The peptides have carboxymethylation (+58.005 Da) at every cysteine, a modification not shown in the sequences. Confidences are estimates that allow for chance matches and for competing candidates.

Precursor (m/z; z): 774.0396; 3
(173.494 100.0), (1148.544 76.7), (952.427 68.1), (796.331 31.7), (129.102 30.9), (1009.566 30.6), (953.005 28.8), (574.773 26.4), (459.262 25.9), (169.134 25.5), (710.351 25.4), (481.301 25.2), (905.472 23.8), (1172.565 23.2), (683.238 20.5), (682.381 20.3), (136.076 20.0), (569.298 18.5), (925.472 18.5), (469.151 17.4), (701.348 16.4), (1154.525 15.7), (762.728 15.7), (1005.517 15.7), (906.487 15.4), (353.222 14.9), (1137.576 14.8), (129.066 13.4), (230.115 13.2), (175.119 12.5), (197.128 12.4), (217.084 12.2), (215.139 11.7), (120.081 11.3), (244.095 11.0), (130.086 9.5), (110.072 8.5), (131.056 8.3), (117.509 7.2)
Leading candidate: ELKESLQDTQPVGVLVDCCK
Confidence: 90%
PTMs: only the fixed ones | Calculated monoisotopic mass: 2319.0974 Da | Precursor mass error: -0.2 ppm | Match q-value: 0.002 | Observed mass: 2319.097 Da | Residues the ladder does not order: E1-Q10, P11-V12, G13-V14, V16-D17, C18-K20
What each peak is: y1-H2O 129.102, y1-NH3 130.086, a2 215.139, b3-H2O 353.222, y3 469.151, b5-H2O 569.298, y10++ 574.773, b6-H2O 682.381, y5 683.238, y6 796.331, b8-H2O 925.472, y8 952.427, y10 1148.544, b10 1172.565

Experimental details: organism=Homo sapiens. Experimental condition: material: immortalized podocytes, streptavidin pulldown; treatment: BioID bait Cdc42; genotype: wild type. Protease: trypsin. The measurements were made on Orbitrap Fusion.